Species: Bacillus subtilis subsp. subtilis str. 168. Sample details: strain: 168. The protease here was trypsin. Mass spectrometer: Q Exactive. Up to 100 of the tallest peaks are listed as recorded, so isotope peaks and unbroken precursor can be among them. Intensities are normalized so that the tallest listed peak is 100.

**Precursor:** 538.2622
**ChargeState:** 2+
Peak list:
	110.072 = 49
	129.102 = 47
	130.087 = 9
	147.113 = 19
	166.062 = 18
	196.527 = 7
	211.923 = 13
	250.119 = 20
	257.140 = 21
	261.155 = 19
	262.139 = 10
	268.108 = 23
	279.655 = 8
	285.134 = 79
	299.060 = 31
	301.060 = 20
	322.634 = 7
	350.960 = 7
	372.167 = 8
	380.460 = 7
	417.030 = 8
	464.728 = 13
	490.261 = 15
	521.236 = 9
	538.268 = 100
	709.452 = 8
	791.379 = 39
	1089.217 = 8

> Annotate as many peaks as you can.
Imm-H	110.07
y_1-H2O	129.10
y_1-NH3	130.09
y_1	147.11
a_2	257.14
b_2	285.13
b_3	372.17
y_9++	464.73
y_5	490.26

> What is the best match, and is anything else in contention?
FHSVDAGQSK
Confidence: very strong
Other possibilities: none found